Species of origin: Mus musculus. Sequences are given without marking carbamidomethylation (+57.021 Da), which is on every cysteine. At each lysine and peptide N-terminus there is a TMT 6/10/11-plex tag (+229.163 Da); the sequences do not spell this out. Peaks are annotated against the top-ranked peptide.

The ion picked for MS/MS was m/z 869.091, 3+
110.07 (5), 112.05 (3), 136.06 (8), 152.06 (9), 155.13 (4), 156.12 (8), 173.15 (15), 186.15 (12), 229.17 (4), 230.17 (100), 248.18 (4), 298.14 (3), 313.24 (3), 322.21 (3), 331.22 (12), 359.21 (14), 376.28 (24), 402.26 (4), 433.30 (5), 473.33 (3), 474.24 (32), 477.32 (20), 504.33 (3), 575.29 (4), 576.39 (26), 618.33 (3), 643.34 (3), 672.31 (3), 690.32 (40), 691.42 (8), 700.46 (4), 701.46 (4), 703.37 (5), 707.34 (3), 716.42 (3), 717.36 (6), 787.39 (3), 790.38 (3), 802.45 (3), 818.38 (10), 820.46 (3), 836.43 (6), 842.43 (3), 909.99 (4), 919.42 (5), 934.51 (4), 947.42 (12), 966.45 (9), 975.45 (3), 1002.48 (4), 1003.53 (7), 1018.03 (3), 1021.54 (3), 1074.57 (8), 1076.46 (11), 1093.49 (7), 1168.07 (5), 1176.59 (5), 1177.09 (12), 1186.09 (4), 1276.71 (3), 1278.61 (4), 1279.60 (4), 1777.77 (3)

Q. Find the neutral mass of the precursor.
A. 2604.251 Da = 3 × (m/z − 1.00728).

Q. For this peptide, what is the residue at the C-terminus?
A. Residue: lysine (K).

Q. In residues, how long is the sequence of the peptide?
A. A total of 16 residues.

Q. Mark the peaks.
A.
376.28	y(1)
477.32	y(2)
576.39	y(3)
691.42	y(4)
820.46	y(5)
934.51	y(6)
359.21	b(1)
474.24	b(2)
575.29	b(3)
690.32	b(4)
818.38	b(5)
947.42	b(6)
1076.46	b(7)
717.36	b(8)++
802.45	y(5)-H2O
1003.53	y(7)-H3PO4
1074.57	y(8)-H3PO4
716.42	y(9)-H3PO4++
672.31	b(4)-H2O
787.39	b(10)-H3PO4++
966.45	b(13)-H3PO4++
331.22	a(1)
790.38	a(5)
919.42	a(6)
836.43	precursor-H3PO4+++
230.17	intact tag

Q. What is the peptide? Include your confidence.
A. EDTDQEEKAS(ph)NEDVTK (confidence 99%)

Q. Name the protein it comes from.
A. PC4 and SFRS1-interacting protein (Psip1, Q99JF8), residues 120 to 135.

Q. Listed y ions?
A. y1, y2, y3, y4, y5 and y6.

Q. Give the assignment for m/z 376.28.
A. The peak at m/z 376.28 is y(1): the last residue (K), charge 1+.

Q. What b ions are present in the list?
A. b1, b2, b3, b4, b5, b6, b7 and b8.